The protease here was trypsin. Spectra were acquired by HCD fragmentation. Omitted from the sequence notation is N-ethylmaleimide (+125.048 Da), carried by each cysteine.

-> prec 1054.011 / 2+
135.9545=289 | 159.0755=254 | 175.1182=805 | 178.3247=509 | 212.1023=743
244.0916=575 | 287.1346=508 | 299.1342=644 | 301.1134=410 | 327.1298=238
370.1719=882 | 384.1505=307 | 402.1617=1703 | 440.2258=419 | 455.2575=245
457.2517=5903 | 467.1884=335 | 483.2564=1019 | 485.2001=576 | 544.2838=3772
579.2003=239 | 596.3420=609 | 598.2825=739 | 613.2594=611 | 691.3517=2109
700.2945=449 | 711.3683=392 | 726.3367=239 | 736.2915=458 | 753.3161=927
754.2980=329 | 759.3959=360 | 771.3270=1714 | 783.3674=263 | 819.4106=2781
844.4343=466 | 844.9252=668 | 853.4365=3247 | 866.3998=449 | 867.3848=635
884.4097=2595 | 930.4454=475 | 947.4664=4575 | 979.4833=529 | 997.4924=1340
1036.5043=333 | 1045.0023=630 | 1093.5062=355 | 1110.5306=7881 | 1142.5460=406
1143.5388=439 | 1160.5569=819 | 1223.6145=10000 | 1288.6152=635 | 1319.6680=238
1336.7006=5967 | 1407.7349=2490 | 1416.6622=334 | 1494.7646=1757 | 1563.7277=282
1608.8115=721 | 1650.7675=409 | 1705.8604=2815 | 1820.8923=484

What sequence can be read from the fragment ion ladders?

A neutral mass of 2106.007 Da follows from the precursor at m/z 1054.011 with charge 2+.

y ladder, read from the C-terminal end, beginning with water plus a proton (19.018):
y1 175.1182: +156.1004 = R
y? 457.2517: +282.1335 = a stretch that the mass alone does not identify
y? 544.2838: +87.0321 = S
y? 691.3517: +147.0679 = F
y? 819.4106: +128.0589 = Q
y? 947.4664: +128.0558 = Q
y? 1110.5306: +163.0642 = Y
y? 1223.6145: +113.0839 = L/I
y? 1336.7006: +113.0861 = L/I
y? 1407.7349: +71.0343 = A
y? 1494.7646: +87.0297 = S
y? 1608.8115: +114.0469 = N
y? 1705.8604: +97.0489 = P
y? 1820.8923: +115.0319 = D
Intact peptide (MH+) less the final y ion: 286.12 = a stretch that the mass alone does not identify

b series, reading in from the N-terminus, initial value a proton (1.007):
b2 159.0755: +158.0682 = a gap (could be A + S, or G + T, in either order)
b3 287.1346: +128.0591 = Q
b4 402.1617: +115.0271 = D
b6 613.2594: +211.0977 = a gap (could be N + P, in either order)
b7 700.2945: +87.0351 = S
b8 771.3270: +71.0325 = A
b9 884.4097: +113.0827 = L/I
b10 997.4924: +113.0827 = L/I
b11 1160.5569: +163.0645 = Y
b12 1288.6152: +128.0583 = Q
b13 1416.6622: +128.0470 = Q
b15 1650.7675: +234.1053 = a gap (could be A + Y, or F + S, or H + P, in either order)

Putting the steps together: [158.0682 Da]QDPNSALLYQQFS[282.1335 Da]R. This is not a full sequence. I and L are not distinguished.

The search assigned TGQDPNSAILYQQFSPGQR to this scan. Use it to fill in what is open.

The gap of 158.0682 is TG, calculated 158.069.
The gap of 282.1335 is PGQ, calculated 282.133.
Whole peptide: calculated 2106.013 Da, measured 2106.007.

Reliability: 0.99
Fragment matches: y1 = 175.1182; y4 = 457.2517; y5 = 544.2838; y6 = 691.3517; y7 = 819.4106; y8 = 947.4664; y9 = 1110.5306; y10 = 1223.6145; y11 = 1336.7006; y12 = 1407.7349; y13 = 1494.7646; y14 = 1608.8115; y15 = 1705.8604; y15^2 = 853.4365; y16 = 1820.8923; b2 = 159.0755; b3 = 287.1346; b4 = 402.1617; b6 = 613.2594; b7 = 700.2945; b8 = 771.3270; b9 = 884.4097; b10 = 997.4924; b11 = 1160.5569; b12 = 1288.6152; b13 = 1416.6622; b15 = 1650.7675; y4-17 = 440.2258; y8-17 = 930.4454; y9-17 = 1093.5062; y11-17 = 1319.6680; y15-18^2 = 844.4343; y15-17^2 = 844.9252; b4-18 = 384.1505; b8-18 = 753.3161; b8-17 = 754.2980; b9-18 = 866.3998; b9-17 = 867.3848; b10-18 = 979.4833; b11-18 = 1142.5460; b11-17 = 1143.5388; p-18^2 = 1045.0023; internal PN = 212.1023; internal QD = 244.0916; internal PNS = 299.1342; internal GQD = 301.1134; internal DPN = 327.1298; internal PNSA = 370.1719; internal PNSAI = 483.2564; internal PNSAIL = 596.3420